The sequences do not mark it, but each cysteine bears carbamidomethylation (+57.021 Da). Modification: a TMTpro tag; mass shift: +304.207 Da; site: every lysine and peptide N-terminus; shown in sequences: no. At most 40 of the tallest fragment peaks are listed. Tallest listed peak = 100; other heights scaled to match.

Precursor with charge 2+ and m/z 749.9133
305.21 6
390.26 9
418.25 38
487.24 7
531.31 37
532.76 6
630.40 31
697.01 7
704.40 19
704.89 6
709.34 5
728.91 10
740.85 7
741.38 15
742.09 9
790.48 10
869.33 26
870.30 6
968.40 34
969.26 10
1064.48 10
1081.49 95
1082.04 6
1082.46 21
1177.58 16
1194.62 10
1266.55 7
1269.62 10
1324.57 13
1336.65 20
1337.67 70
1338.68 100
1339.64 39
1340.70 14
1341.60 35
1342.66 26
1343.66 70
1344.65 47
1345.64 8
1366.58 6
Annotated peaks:
* 709.34 = y5
* 869.33 = y6 +C
* 968.40 = y7 +V
* 1081.49 = y8 +L
* 418.25 = b1 +L
* 531.31 = b2 +L
* 630.40 = b3 +V
* 790.48 = b4 +C
* 1064.48 = b6 +NC
* 1177.58 = b7 +I
* 1324.57 = b8 +F
* 305.21 = y2-NH3
* 390.26 = a1
* 740.85 = precursor-H2O²⁺
* 870.30 = y6+i
* 969.26 = y7+i
Best match: LLVCNCIFR - confident
PTMs: only the fixed ones; Molecular formula: C60[13C]7H112N16[15N]2O16S2; Calculated monoisotopic mass: 1497.8121 Da; Error: -0.0 ppm; Share of listed intensity explained: 38%; Backbone bonds with an ion: 7 of 8; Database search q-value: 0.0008; Cleavage: one end was not made by the enzyme

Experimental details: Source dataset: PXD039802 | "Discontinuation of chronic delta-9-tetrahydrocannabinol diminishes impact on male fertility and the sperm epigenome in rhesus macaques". The sample derives from Macaca mulatta. Conditions of this sample: run type: fraction series; material: seminal fluid; mixed conditions: pre-THC, moderate THC, heavy THC and post-discontinuation samples plus pooled reference. Proteins were subjected to digestion with trypsin. The instrument in this experiment was Orbitrap Fusion. Fragments were measured at unit resolution, so match them within 0.5 m/z.